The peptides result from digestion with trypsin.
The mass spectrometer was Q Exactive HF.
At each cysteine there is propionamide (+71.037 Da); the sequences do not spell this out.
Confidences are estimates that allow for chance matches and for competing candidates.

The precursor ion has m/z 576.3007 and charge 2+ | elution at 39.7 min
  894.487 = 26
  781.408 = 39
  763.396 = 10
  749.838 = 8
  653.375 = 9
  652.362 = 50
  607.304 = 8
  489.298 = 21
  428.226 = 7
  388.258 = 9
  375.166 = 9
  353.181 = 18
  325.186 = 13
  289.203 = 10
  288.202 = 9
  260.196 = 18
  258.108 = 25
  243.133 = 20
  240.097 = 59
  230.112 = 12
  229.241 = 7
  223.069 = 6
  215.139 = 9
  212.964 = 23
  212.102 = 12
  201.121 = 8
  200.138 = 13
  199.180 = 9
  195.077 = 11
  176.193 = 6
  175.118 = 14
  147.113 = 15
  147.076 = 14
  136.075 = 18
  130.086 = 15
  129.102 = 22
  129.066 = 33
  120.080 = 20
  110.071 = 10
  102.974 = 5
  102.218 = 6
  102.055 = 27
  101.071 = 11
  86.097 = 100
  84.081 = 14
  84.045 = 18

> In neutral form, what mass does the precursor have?
Taking the proton mass 1.00728 off the m/z and then multiplying by 2 gives 1150.587 Da.

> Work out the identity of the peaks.
147.113	y1
260.196	y2
388.258	y3
489.298	y4
652.362	y5
781.408	y6
894.487	y7
258.108	b2
129.102	y1-H2O
130.086	y1-NH3
763.396	y6-H2O
240.097	b2-H2O
353.181	b3-H2O
102.055	a1
230.112	a2
215.139	int. LE-CO
243.133	int. LE
84.045	imm. E-H2O
84.081	imm. K-NH3
86.097	imm. L/I
101.071	imm. Q
136.075	imm. Y

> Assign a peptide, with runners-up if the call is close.
EQLEYTQLK
Estimated probability: 0.99